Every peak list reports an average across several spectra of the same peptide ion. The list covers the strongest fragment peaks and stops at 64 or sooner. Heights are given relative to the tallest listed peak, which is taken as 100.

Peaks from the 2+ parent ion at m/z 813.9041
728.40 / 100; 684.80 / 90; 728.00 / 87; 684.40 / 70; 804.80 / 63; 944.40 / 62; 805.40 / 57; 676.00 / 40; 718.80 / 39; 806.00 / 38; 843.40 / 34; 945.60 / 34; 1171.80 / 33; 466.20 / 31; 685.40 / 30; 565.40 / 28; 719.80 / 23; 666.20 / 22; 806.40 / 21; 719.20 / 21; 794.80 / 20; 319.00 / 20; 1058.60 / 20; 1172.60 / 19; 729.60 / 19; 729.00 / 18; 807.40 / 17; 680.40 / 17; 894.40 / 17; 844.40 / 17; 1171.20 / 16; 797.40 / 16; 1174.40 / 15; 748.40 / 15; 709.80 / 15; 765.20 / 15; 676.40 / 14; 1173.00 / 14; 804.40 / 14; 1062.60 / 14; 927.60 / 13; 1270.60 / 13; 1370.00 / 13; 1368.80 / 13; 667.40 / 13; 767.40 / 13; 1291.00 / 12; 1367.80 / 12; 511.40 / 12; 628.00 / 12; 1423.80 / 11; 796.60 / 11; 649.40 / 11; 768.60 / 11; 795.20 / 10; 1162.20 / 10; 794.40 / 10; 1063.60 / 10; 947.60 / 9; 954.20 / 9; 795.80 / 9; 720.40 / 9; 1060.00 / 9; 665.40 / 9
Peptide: TASPVNLTYDVFDGK
Posterior probability: 0.99
Molecular formula: C73H111N17O25 | Calculated mass: 1625.7937 Da | Matched intensity: 40% | Source protein: sn-1-specific diacylglycerol lipase ABHD11 (abhd11, Q6DRD9) | Location: 50-64 | Protein's organism: Danio rerio
Peak identities: 319.00 y(3), 466.20 y(4), 565.40 y(5), 665.40 b(7)-H2O, 680.40 y(6), 684.80 y(12)^2, 728.00 y(13)^2, 767.40 b(8)-NH3, 804.80 parent-H2O^2, 843.40 y(7), 844.40 y(7) iso1, 944.40 y(8), 945.60 y(8) iso1, 947.60 b(9), 1062.60 b(10), 1063.60 b(10) iso1, 1171.80 y(10), 1270.60 y(11), 1367.80 y(12), 1423.80 b(13)

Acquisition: Source species: Danio rerio. Fragmentation technique: CID. Expect fragment mass errors of up to 0.5 m/z.